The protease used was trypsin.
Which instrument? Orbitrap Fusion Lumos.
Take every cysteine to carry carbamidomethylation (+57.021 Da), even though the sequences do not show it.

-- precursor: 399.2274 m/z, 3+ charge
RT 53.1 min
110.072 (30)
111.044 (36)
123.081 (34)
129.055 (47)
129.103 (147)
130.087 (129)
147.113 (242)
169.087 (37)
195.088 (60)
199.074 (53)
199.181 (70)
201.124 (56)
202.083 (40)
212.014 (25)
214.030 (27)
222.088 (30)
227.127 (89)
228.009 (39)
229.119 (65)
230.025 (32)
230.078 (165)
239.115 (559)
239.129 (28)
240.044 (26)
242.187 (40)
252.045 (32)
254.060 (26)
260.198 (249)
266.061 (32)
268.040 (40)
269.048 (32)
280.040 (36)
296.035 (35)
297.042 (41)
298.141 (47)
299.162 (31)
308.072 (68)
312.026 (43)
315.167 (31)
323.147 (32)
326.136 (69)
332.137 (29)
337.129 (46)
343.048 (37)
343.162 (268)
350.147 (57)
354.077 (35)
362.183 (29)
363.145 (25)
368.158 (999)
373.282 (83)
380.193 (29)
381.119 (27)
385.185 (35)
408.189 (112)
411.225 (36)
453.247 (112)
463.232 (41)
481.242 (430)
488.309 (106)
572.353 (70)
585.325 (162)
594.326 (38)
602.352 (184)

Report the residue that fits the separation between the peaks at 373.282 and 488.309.
The difference is 115.027, which corresponds to aspartate (D), residue mass 115.027.

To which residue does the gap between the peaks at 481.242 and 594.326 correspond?
For a gap of 113.084, the match is leucine or isoleucine (L/I), with residue mass 113.084.

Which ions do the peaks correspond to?
y1 +K 147.113 | y2 +L 260.198 | y3 +L 373.282 | y4 +D 488.309 | y5 +N 602.352 | b2 +TH 239.115 | b3 +E 368.158 | b4 +I 481.242 | b5 +I 594.326 | y1-H2O 129.103 | y1-NH3 130.087 | y2-H2O 242.187 | y5-NH3 585.325 | b3-H2O 350.147 | b4-H2O 463.232 | a4 453.247 | DL-CO internal 201.124 | ND-CO internal 202.083 | DL internal 229.119 | ND internal 230.078 | IND internal 343.162 | HEI-H2O internal 362.183 | HEI internal 380.193 | imm H 110.072

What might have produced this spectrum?
THEIINDLLK (99%)